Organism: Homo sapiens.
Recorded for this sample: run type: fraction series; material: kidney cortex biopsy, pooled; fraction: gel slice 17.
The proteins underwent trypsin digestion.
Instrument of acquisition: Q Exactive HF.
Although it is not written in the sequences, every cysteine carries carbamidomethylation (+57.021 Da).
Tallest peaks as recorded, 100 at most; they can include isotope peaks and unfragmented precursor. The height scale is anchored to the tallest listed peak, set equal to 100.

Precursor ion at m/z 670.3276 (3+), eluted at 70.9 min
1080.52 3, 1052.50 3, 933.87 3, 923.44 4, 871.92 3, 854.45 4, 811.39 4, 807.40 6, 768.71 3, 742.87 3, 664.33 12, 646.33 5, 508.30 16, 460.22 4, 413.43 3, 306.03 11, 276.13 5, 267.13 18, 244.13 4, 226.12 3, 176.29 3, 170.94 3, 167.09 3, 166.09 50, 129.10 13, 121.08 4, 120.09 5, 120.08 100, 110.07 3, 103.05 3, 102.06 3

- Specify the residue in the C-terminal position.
  Phenylalanine, written F.

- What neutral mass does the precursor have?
  By the relation M = (m/z − 1.00728) × 3, M is 2007.961 Da.

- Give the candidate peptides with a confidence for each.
  KDFSSVFQFLREEETF
Chance of being right: 99%

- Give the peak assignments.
  166.09	y1
267.13	y2
923.44	y7
244.13	b2
664.33	b6
811.39	b7
742.87	b12²⁺
807.40	b13²⁺
871.92	b14²⁺
1052.50	y8-H2O
226.12	b2-H2O
460.22	b4-H2O
646.33	b6-H2O
276.13	int. FQ
102.06	immonium E
120.08	immonium F
121.08	immonium F M+1
167.09	y1 M+1

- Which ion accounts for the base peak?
  That peak, m/z 120.08, is immonium F: the immonium ion of phenylalanine.